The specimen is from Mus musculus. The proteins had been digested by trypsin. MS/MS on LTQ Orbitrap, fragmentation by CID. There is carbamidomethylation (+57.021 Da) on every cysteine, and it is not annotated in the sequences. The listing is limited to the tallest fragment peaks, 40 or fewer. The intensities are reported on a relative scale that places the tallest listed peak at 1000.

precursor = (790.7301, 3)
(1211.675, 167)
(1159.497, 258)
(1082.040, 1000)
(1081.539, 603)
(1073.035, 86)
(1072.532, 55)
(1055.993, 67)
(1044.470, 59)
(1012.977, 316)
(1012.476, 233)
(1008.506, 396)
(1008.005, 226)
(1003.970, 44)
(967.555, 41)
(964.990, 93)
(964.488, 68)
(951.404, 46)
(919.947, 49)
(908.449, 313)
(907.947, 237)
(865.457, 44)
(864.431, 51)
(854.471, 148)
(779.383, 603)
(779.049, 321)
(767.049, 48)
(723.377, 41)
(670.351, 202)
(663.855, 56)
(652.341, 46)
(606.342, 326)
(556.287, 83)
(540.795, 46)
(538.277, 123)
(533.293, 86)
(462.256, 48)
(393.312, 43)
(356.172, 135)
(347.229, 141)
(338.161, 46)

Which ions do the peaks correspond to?
347.229 y3 | 462.256 y4 | 533.293 y5 | 670.351 y6 | 854.471 y8 | 967.555 y9 | 1211.675 y11 | 606.342 y11++ | 663.855 y12++ | 864.431 y16++ | 907.947 y17++ | 964.488 y18++ | 1008.005 y19++ | 1081.539 y20++ | 767.049 y21+++ | 356.172 b3 | 556.287 b5 | 1044.470 b10 | 1159.497 b11 | 1012.476 b19++ | 1055.993 b20++ | 652.341 y6-H2O | 1072.532 y20-H2O++ | 1073.035 y20-NH3++ | 338.161 b3-H2O | 538.277 b5-H2O | 1003.970 b19-NH3++ | 908.449 y17++ 13C | 964.990 y18++ 13C | 1008.506 y19++ 13C | 1012.977 b19++ 13C | 1082.040 y20++ 13C

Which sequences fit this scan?
#1 AHFSISNSAEDPFIAIHADSKL | 0.99